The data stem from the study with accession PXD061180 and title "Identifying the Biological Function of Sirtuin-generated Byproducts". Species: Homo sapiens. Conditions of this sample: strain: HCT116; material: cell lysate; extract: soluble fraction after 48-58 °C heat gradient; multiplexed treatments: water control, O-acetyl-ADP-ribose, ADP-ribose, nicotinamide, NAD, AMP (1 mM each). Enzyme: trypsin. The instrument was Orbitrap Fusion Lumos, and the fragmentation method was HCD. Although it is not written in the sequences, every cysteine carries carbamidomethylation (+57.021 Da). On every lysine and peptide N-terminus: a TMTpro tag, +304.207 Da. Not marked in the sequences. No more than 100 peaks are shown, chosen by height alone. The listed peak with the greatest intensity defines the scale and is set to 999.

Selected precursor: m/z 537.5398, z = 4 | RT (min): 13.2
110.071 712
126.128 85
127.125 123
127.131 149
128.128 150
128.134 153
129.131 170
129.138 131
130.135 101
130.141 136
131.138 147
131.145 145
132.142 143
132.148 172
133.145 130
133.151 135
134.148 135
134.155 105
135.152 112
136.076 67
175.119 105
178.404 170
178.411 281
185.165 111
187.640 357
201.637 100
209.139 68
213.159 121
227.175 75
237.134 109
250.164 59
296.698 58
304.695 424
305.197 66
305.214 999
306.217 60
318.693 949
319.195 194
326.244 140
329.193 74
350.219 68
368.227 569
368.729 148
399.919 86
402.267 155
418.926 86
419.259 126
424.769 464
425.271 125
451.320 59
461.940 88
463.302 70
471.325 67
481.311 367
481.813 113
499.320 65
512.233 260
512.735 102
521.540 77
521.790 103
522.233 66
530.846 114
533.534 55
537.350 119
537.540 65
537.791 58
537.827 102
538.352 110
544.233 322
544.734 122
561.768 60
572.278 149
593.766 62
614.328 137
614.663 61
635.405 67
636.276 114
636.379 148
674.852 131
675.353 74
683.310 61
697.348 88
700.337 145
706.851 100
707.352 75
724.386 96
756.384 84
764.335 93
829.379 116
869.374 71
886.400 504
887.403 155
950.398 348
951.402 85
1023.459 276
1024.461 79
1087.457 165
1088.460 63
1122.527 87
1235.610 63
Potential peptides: {"PPHVILVHGEQNEM[+15.9949]AR": "99%"}
Elemental formula: C87[13C]7H152N26[15N]2O27S | Calculated mass: 2146.1278 Da | Mass error: +1.1 ppm | Matched intensity: 84% | Bond coverage: 13 of 15 | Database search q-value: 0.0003
Peak identities: 175.12 (y1+ +R); 522.23 (y4+ +EM[+15.9949]A); 636.28 (y5+ +N); 764.34 (y6+ +Q); 950.40 (y8+ +GE); 1087.46 (y9+ +H); 544.23 (y9++); 593.77 (y10++ +V); 706.85 (y12++ +IL); 756.38 (y13++ +V); 402.27 (b1+ +P); 499.32 (b2+ +P); 636.38 (b3+ +H); 318.69 (b3++); 368.23 (b4++ +V); 424.77 (b5++ +I); 481.31 (b6++ +L); 530.85 (b7++ +V); 399.92 (b8+++ +H); 418.93 (b9+++ +G); 461.94 (b10+++ +E); 329.19 (y3-CH4SO+); 572.28 (y5-CH4SO+); 700.34 (y6-CH4SO+); 829.38 (y7-CH4SO+); 886.40 (y8-CH4SO+); 1023.46 (y9-CH4SO+); 512.23 (y9-CH4SO++); 1122.53 (y10-CH4SO+); 561.77 (y10-CH4SO++); 1235.61 (y11-CH4SO+); 674.85 (y12-CH4SO++); 724.39 (y13-CH4SO++); 471.33 (a2+); 521.54 (p-CH4SO++++); 537.54 (p++++); 185.17 (internal VI-CO); 209.14 (internal HV-CO); 213.16 (internal VI); 227.18 (internal IL); 237.13 (internal HV); 326.24 (internal VIL); 350.22 (internal HVI); 463.30 (internal HVIL); 110.07 (immonium H); 305.21 (whole tag); 126.13 (tag reporter); 127.13 (tag reporter); 127.13 (tag reporter); 128.13 (tag reporter); 128.13 (tag reporter); 129.13 (tag reporter); 129.14 (tag reporter); 130.14 (tag reporter); 130.14 (tag reporter); 131.14 (tag reporter); 131.15 (tag reporter); 132.14 (tag reporter); 132.15 (tag reporter); 133.15 (tag reporter); 133.15 (tag reporter); 134.15 (tag reporter); 134.16 (tag reporter); 135.15 (tag reporter); 306.22 (whole tag M+1); 319.20 (b3++ M+1); 368.73 (b4++ M+1); 419.26 (b9+++ M+1); 425.27 (b5++ M+1); 481.81 (b6++ M+1); 512.74 (y9-CH4SO++ M+1); 521.79 (p-CH4SO++++ M+1); 537.79 (p++++ M+1); 544.73 (y9++ M+1); 675.35 (y12-CH4SO++ M+1); 707.35 (y12++ M+1); 887.40 (y8-CH4SO+ M+1); 951.40 (y8+ M+1); 1024.46 (y9-CH4SO+ M+1); 1088.46 (y9+ M+1)